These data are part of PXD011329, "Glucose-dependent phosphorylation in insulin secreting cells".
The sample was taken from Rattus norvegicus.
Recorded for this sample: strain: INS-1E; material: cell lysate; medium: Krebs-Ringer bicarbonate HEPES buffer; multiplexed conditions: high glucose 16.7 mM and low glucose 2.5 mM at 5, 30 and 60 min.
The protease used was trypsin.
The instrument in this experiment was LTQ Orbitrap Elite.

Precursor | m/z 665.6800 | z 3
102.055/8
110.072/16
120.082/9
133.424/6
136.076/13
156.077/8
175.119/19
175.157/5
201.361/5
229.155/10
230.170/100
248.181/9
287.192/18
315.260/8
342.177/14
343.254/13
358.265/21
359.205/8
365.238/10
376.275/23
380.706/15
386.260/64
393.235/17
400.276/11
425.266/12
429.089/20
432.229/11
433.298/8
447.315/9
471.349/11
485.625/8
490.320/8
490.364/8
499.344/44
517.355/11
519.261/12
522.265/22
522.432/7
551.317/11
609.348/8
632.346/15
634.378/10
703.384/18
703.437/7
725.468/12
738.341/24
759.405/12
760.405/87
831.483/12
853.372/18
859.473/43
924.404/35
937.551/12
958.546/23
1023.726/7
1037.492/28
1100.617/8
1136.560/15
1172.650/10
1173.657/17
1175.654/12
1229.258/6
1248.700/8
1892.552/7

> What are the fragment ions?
[(175.119, "y(1)"), (359.205, "y(3)"), (522.265, "y(4)"), (738.341, "y(6)"), (853.372, "y(7)"), (924.404, "y(8)"), (1037.492, "y(9)"), (1136.560, "y(10)"), (432.229, "b(2)"), (519.261, "b(3)"), (632.346, "b(4)"), (703.384, "b(5)"), (760.405, "b(6)"), (859.473, "b(7)"), (958.546, "b(8)"), (342.177, "y(3)-NH3"), (831.483, "a(7)"), (102.055, "imm E"), (136.076, "imm Y"), (230.170, "whole tag")]

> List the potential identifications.
[TMT6plex]-SDSLAGVVIADSEYPSR (near certain, 99%)

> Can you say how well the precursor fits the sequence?
From the calculated m/z, 665.6793, an error of +1.1 ppm follows.

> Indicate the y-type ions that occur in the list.
y1, y3, y4, y6, y7, y8, y9 and y10.

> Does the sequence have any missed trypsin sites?
It has none.

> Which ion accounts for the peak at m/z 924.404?
Assignment for m/z 924.404: y(8), i.e. the last 8 residues (ADSEYPSR), charge 1+.